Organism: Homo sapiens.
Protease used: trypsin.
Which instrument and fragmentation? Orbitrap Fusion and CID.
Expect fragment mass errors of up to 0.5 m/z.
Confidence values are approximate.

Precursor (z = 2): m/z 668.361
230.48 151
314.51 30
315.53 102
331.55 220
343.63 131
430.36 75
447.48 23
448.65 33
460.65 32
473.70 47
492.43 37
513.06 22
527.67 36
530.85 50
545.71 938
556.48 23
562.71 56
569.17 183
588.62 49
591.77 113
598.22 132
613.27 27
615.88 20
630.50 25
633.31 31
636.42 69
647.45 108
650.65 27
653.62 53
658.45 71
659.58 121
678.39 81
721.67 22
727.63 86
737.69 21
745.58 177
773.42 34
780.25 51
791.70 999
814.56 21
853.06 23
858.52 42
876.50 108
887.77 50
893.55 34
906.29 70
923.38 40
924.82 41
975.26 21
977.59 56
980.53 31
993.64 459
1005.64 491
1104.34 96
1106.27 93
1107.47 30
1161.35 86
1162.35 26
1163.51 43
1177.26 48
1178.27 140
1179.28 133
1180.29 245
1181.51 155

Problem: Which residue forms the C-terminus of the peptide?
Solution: Residue: arginine (R).

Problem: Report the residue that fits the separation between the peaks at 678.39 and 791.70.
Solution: A difference of 113.31 is observed; it matches leucine or isoleucine (L/I), residue mass 113.08.

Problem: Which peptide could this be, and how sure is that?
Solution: (tmt)-ISDISMEVGR
Certainty: 99%

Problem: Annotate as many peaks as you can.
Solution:
* 315.53 = a1
* 331.55 = y3
* 343.63 = b1
* 430.36 = b2
* 545.71 = b3
* 630.50 = a4
* 658.45 = b4
* 659.58 = parent-H2O++
* 678.39 = y6
* 727.63 = b5-H2O
* 745.58 = b5
* 773.42 = y7-H2O
* 791.70 = y7
* 858.52 = b6-H2O
* 876.50 = b6
* 993.64 = y9
* 1005.64 = b7